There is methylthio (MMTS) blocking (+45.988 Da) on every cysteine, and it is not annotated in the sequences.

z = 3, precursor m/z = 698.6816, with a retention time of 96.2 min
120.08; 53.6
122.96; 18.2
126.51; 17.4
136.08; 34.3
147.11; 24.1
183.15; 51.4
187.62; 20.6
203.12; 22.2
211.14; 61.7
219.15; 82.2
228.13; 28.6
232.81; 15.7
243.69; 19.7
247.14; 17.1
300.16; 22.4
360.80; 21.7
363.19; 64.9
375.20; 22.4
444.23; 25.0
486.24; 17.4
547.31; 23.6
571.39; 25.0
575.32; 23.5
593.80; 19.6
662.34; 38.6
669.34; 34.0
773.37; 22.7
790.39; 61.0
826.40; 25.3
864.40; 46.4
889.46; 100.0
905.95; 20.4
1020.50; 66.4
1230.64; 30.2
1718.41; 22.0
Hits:
* FVQSISSDPLMVQDAISEK [secure, 99%]
Mods: none
Chemical formula: C91H148N22O32S
Bonds covered: 11 of 18
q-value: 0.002
Observed mass: 2093.023 Da
Order not shown by the fragments: F1-V2, S4-I5, S6-D8, P9-L10, A15-I16, S17-E18
Fragment ions: Imm-F 120.08, y1 147.11, int(PL-CO) 183.15, int(PL) 211.14, a2 219.15, int(VQ) 228.13, b2 247.14, int(DAI) 300.16, y3 363.19, b3 375.20, b4-H2O 444.23, y5 547.31, b5 575.32, y6 662.34, y7-NH3 773.37, y7 790.39, b8 864.40, y8 889.46, y9 1020.50, y11 1230.64

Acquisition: Biological source: Marchantia polymorpha. Proteins were subjected to digestion with trypsin. Instrument used: Orbitrap Exploris 480. Fragmentation used: HCD.